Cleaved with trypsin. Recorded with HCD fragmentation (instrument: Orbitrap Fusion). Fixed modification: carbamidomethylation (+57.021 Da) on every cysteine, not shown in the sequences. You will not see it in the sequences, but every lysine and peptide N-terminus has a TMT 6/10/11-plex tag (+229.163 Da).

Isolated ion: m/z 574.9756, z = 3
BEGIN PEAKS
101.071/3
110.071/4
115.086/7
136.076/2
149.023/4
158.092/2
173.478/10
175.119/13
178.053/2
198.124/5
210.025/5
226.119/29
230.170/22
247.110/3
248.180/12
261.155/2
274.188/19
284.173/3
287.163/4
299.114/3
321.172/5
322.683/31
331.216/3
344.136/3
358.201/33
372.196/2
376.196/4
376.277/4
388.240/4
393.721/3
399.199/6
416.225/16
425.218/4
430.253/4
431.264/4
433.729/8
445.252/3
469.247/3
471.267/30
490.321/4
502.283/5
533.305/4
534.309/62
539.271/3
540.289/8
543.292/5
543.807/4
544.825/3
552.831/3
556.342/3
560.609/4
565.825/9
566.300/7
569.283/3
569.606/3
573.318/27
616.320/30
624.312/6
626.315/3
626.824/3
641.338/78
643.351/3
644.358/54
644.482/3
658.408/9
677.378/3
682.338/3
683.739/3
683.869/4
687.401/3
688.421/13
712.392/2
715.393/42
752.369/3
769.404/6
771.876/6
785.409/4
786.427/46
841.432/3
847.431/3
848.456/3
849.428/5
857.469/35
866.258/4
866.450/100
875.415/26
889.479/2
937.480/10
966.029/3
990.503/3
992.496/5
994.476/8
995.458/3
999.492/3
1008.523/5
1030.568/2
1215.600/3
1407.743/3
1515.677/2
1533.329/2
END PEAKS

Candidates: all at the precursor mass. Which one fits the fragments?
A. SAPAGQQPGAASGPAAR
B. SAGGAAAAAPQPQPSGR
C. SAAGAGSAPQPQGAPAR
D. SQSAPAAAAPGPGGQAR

SAGGAAAAAPQPQPSGR, choice B. Matched b and y ions stand at 3 for A, 18 for B, 5 for C and 1 for D.

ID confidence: very high
Peak annotations: 101.071 [imm. Q], 158.092 [y(1)-NH3], 175.119 [y(1)], 198.124 [PQ-CO internal], 226.119 [PQ internal], 230.170 [intact tag], 321.172 [y(6)++], 376.196 [y(7)-H2O++], 388.240 [b(2)], 399.199 [y(4)-NH3], 416.225 [y(4)], 425.218 [y(8)-NH3++], 433.729 [y(8)++], 469.247 [y(9)++], 502.283 [b(4)], 540.289 [y(11)++], 573.318 [b(5)], 624.312 [y(6)-NH3], 641.338 [y(6)], 644.358 [b(6)], 687.401 [a(7)], 715.393 [b(7)], 752.369 [y(7)-NH3], 769.404 [y(7)], 786.427 [b(8)], 849.428 [y(8)-NH3], 857.469 [b(9)], 866.450 [y(8)], 937.480 [y(9)], 1008.523 [y(10)]